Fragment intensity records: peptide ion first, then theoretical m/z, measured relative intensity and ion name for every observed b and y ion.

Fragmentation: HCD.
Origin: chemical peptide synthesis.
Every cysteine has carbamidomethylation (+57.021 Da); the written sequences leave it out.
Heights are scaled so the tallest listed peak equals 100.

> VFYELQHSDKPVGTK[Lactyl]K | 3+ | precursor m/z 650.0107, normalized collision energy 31
147.1128: 24 y1+
247.1441: 46 b2+
302.6869: 1 y5++
347.2289: 18 y2+
351.2133: 10 y6++
410.2074: 6 b3+
448.2766: 5 y3+
459.2294: 1 b7++
472.7742: 3 y8++
505.2980: 25 y4+
516.2902: 1 y9++
539.2500: 2 b4+
560.2589: 1 b9++
584.8196: 10 y10++
604.3665: 8 y5+
648.8489: 4 y11++
672.8328: 1 b11++
701.4192: 33 y6+
705.3910: 32 y12++
769.9123: 50 y13++
829.5142: 12 y7+
851.4440: 100 y14++
917.4516: 1 b7+
924.9781: 42 y15++
944.5411: 5 y8+
1004.4836: 2 b8+
1031.5731: 8 y9+
1168.6321: 13 y10+
1247.6055: 3 b10+
1344.6583: 1 b11+

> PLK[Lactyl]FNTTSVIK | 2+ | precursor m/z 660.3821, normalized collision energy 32
147.1128: 100 y1+
211.1441: 52 b2+
260.1969: 48 y2+
274.1761: 3 y5++
359.2653: 2 y3+
411.2602: 56 b3+
437.7371: 5 b7++
446.2973: 7 y4+
481.2531: 5 b8++
555.3137: 31 y9++
558.3286: 10 b4+
587.3293: 2 b10++
611.8557: 10 y10++
648.3926: 11 y6+
672.3715: 17 b5+
762.4356: 35 y7+
874.4669: 4 b7+
909.5040: 69 y8+
961.4989: 12 b8+
1060.5674: 1 b9+
1109.6201: 65 y9+
1222.7042: 24 y10+

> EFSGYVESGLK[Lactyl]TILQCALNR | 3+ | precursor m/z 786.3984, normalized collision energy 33
175.1190: 96 y1+
277.1183: 30 b2+
289.1619: 63 y2+
402.2459: 83 y3+
473.2831: 100 y4+
584.2351: 44 b5+
635.3035: 14 b11++
683.3035: 36 b6+
812.3461: 21 b7+
899.3781: 15 b8+
1069.4836: 31 b10+

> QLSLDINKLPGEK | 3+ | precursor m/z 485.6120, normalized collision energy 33
147.1128: 25 y1+
215.6185: 4 y4++
242.1499: 8 b2+
276.1554: 9 y2+
329.1819: 2 b3+
333.1768: 13 y3+
336.2080: 2 y6++
393.2294: 9 y7++
430.2296: 100 y4+
449.7715: 8 y8++
507.2849: 19 y9++
543.3137: 20 y5+
563.8270: 7 y10++
607.3430: 17 y11++
671.4086: 10 y6+
785.4516: 26 y7+
898.5356: 6 y8+
1013.5626: 14 y9+

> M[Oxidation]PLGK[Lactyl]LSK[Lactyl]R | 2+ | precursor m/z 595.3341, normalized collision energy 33
175.1190: 53 y1+
245.0954: 16 b2+
358.1795: 15 b3+
375.2350: 5 y2+
462.2671: 25 y3+
521.8164: 21 y8++
575.3511: 40 y4+
775.4672: 16 y5+
832.4887: 100 y6+
945.5728: 22 y7+
1042.6255: 14 y8+

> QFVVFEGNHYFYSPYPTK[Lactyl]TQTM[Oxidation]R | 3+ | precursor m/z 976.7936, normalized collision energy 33
175.1190: 22 y1+
276.1339: 55 y4++
276.1343: 55 b2+
322.1544: 4 y2+
375.2027: 47 b3+
423.2020: 8 y3+
477.2397: 6 y7++
525.7661: 50 y8++
551.2606: 10 y4+
607.2977: 10 y9++
611.2880: 5 b10++
652.3083: 24 y5+
655.8241: 13 y10++
852.4244: 14 y6+
953.4720: 16 y7+
1050.5248: 100 y8+
1213.5881: 8 y9+
1221.5687: 9 b10+
1310.6409: 36 y10+
1368.6372: 9 b11+
1397.6730: 15 y11+
1707.8047: 7 y13+

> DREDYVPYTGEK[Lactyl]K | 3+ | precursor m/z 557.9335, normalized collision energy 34
147.1128: 14 y1+
272.1353: 2 b2+
317.6740: 1 y5++
347.2289: 24 y2+
401.1779: 6 b3+
447.7320: 17 y7++
476.2715: 2 y3+
516.2049: 67 b4+
533.2930: 20 y4+
570.2538: 2 b9++
634.3406: 42 y5+
679.2682: 100 b5+
778.3366: 56 b6+
797.4039: 27 y6+
894.4567: 43 y7+
1038.4528: 2 b8+